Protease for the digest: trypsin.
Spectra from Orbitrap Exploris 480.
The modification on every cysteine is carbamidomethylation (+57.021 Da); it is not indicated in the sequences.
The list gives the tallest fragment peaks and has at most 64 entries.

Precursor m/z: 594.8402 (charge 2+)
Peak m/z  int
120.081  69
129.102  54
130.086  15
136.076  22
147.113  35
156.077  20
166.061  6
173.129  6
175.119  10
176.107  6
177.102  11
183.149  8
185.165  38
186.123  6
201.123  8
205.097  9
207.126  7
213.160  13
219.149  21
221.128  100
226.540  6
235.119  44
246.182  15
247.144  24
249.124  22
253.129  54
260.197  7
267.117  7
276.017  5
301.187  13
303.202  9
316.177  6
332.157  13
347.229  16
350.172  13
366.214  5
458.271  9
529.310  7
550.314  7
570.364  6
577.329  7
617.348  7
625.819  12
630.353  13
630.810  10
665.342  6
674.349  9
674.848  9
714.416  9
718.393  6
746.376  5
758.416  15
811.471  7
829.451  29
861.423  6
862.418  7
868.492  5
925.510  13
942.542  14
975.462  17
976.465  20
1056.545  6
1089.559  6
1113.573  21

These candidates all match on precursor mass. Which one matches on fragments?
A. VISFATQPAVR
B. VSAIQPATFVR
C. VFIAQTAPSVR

Candidate C. Matched b and y ions: 2 for A, 1 for B and 8 for C.

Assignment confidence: 99%
Identified fragments: 120.081 (imm F), 175.119 (y1), 219.149 (a2), 247.144 (b2), 458.271 (y4), 529.310 (y5), 630.353 (y6), 758.416 (y7), 829.451 (y8), 925.510 (y9-17), 942.542 (y9)
Likely interfering peptide: TFSTPHGMGGPGSGPIGVK [z=3] - 147.113 (y1), 246.182 (y2), 249.124 (b2), 303.202 (y3), 570.364 (y6), 714.416 (y8), 811.471 (y9), 868.492 (y10), 1056.545 (y12), 1113.573 (y13)